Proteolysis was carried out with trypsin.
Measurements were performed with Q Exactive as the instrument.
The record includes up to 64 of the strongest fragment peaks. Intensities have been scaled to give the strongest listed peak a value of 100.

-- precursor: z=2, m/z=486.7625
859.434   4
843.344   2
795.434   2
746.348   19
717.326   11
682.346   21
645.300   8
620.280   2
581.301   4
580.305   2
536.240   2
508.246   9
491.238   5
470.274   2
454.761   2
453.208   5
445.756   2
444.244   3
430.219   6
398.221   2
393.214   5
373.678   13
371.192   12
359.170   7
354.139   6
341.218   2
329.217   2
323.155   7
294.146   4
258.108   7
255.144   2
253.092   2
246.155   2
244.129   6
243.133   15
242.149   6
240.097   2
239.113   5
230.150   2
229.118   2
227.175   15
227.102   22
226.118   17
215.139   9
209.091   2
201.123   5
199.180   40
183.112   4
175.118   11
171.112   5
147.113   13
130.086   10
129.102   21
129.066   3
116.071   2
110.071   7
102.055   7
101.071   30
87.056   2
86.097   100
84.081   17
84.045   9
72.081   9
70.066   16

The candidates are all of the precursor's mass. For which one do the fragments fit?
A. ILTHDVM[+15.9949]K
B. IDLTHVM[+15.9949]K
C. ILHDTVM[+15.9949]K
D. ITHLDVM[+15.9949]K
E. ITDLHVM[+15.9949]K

A - ILTHDVM[+15.9949]K. Matched fragment ions of the b and y series: 12 for A, 7 for B, 9 for C, 8 for D and 7 for E.

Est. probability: 99%
What each peak is: 147.113 y1; 294.146 y2; 393.214 y3; 508.246 y4; 645.300 y5; 323.155 y5++; 746.348 y6; 373.678 y6++; 859.434 y7; 430.219 y7++; 227.175 b2; 580.305 b5; 129.102 y1-H2O; 130.086 y1-NH3; 230.150 y2-CH4SO; 329.217 y3-CH4SO; 444.244 y4-CH4SO; 581.301 y5-CH4SO; 682.346 y6-CH4SO; 795.434 y7-CH4SO; 398.221 y7-CH4SO++; 199.180 a2; 454.761 prec-CH4SO++; 215.139 internal LT; 239.113 internal TH; 253.092 internal HD; 354.139 internal THD; 453.208 internal THDV; 72.081 imm. V; 84.081 imm. K-NH3; 86.097 imm. L/I; 110.071 imm. H